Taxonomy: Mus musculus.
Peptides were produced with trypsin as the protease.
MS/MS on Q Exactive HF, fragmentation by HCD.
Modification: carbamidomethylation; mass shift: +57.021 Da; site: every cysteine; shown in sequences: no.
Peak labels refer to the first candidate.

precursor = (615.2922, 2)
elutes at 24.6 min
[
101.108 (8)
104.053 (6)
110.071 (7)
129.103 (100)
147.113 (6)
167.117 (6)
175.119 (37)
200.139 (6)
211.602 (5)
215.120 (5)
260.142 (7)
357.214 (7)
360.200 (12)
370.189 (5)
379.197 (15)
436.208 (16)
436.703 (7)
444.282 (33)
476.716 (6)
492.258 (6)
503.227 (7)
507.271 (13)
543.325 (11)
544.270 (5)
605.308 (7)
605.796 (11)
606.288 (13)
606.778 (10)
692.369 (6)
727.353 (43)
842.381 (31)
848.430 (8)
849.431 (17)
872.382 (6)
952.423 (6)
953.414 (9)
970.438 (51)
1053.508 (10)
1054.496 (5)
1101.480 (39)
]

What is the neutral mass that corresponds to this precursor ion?
Take the m/z, subtract 1.00728, multiply what remains by 2, and you get 1228.570 Da.

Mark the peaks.
- 175.119: y(1)
- 360.200: y(4)
- 507.271: y(5)
- 727.353: y(7)
- 842.381: y(8)
- 970.438: y(9)
- 1101.480: y(10)
- 260.142: b(2)
- 503.227: b(4)
- 952.423: y(9)-H2O
- 953.414: y(9)-NH3
- 476.716: y(9)-H2O^2
- 370.189: b(3)-H2O
- 101.108: a(1)
- 606.288: p-H2O^2
- 606.778: p-NH3^2
- 104.053: Imm-M

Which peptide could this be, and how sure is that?
1. KMQDGYFGGAR, probability 0.99

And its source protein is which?
Phosphorylase b kinase regulatory subunit alpha, skeletal muscle isoform (Phka1, P18826), residues 588 to 598.

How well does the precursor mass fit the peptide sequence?
The m/z calculates to 615.2902, so the error is +3.2 ppm.